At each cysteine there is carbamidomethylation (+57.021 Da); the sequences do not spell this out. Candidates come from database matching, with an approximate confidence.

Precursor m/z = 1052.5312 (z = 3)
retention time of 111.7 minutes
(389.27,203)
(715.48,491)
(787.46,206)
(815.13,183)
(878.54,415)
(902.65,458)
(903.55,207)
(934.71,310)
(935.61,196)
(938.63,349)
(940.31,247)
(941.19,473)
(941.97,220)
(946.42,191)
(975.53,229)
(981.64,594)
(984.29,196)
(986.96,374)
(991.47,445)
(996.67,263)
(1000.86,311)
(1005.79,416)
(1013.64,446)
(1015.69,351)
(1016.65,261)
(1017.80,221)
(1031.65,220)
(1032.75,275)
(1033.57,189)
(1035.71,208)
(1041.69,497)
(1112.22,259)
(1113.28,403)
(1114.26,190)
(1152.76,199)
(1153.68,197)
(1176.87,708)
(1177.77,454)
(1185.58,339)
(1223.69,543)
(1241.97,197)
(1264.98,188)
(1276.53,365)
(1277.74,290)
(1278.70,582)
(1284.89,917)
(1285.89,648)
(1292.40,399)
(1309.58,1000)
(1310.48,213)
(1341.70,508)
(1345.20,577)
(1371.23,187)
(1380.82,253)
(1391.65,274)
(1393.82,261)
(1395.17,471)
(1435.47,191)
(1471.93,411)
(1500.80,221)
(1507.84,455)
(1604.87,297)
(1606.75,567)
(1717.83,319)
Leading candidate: TIEMISEKVDEPFINQQHLDELEQLR at M+1
Estimated confidence: doubtful, 35%
Alternatives: TIEMISEKVDEPFIN(+0.98)QQHLDELEQLR, doubtful, 25%; TIEMISEKVDEPFINQ(+0.98)QHLDELEQLR, doubtful, 15%; TIEMISEKVDEPFINQQ(+0.98)HLDELEQLR, doubtful, 5%
From protein: Alpha-acetolactate synthase (alsS, A0A0H3KI69)
Neutral mass: 3154.572 Da (M+1 peak)
Interpreted peaks under the best match: y6 (787.46), y7 (902.65), y7 isotope (903.55), y15++ (940.31), y8 (1015.69), y8 isotope (1016.65), b9 (1031.65), y18++ (1112.22), y9 (1152.76), y11-NH3 (1391.65)

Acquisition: Taxon: Staphylococcus aureus subsp. aureus str. Newman. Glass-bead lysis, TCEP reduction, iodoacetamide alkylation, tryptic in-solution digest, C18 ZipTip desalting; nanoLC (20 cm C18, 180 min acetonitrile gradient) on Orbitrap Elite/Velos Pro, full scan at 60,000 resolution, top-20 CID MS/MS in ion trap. Digestion enzyme: trypsin. The peptide ions were fragmented by CID. MS2 resolution: low (0.5 m/z tolerance).